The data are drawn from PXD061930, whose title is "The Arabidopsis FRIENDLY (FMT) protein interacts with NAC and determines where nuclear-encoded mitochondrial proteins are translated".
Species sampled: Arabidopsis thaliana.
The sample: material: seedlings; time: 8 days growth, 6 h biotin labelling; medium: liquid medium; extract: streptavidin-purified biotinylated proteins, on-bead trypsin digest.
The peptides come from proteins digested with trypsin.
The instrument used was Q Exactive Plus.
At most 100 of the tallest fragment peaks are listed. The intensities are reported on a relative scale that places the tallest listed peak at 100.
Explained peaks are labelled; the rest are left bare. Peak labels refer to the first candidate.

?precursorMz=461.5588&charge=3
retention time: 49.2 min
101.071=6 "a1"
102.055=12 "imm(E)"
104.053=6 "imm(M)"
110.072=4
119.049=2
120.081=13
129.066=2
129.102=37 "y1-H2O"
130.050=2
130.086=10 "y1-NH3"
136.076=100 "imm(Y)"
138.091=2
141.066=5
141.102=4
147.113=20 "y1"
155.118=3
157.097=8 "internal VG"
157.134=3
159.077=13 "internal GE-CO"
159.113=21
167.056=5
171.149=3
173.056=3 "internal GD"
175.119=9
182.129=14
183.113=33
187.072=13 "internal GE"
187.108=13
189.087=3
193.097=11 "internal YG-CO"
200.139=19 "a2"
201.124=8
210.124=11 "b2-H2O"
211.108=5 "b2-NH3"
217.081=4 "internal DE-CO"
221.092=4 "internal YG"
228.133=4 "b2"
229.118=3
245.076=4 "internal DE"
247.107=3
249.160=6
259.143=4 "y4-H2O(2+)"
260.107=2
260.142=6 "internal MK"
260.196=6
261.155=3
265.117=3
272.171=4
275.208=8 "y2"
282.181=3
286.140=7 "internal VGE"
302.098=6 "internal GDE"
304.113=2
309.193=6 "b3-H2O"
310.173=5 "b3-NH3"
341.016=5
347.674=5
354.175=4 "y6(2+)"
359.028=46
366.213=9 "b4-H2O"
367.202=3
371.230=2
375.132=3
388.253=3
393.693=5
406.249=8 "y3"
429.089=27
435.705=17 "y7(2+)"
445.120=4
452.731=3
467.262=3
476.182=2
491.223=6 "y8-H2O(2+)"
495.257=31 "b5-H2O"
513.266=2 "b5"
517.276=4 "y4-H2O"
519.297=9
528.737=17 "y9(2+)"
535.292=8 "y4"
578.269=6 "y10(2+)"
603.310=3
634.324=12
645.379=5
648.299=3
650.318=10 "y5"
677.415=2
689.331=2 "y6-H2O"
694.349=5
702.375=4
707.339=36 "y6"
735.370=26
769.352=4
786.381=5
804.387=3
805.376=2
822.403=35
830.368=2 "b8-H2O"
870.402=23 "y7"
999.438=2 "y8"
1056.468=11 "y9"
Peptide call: QVVGEYGDEMKK, probability 0.99
Modifications: none
Molecular formula: C59H95N15O21S
Share of listed intensity explained: 56%
Cleavages seen: 10 of 11
Order not shown by the fragments: Q1-V2